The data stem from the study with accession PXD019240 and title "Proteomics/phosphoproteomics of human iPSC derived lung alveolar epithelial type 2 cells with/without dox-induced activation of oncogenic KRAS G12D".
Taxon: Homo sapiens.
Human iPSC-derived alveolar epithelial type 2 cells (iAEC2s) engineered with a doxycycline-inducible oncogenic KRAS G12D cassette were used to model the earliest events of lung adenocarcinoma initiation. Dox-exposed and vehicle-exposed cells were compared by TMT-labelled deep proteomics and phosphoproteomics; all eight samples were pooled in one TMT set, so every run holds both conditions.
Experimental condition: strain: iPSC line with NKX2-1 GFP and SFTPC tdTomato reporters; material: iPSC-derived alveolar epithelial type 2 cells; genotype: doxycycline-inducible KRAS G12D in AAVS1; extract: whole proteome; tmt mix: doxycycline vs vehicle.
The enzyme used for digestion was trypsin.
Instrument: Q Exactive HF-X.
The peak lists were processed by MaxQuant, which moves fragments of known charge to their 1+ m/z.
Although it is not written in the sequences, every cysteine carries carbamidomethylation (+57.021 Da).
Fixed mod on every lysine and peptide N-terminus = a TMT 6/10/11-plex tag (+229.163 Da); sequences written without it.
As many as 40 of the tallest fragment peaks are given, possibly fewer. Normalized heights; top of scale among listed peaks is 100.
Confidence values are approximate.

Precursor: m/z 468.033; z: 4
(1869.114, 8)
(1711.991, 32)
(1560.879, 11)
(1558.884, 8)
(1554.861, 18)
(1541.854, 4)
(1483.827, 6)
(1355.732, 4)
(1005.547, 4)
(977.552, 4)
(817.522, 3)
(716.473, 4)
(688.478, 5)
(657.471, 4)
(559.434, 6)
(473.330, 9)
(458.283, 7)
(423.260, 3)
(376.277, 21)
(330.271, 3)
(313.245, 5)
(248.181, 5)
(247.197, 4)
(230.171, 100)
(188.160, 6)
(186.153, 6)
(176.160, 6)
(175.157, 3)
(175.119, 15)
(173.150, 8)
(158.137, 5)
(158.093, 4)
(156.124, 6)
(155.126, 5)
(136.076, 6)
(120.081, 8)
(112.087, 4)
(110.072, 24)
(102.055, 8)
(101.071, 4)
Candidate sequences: {"KEECMKK": 0.90}
Modified residues: only the fixed ones | Calculated mass: 1868.1035 Da | Matched intensity: 42% | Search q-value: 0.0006 | Taxon: Homo sapiens | Measured neutral mass: 1868.103 Da | Residues the ladder does not order: K1-E2, M5-K6
Peak labels: 376.277 is y1, 716.473 is b2, 423.260 is b3++, 1005.547 is b4, 559.434 is a1, 688.478 is a2, 817.522 is a3, 977.552 is a4, 1869.114 is precursor, 102.055 is Imm-E, 230.171 is whole tag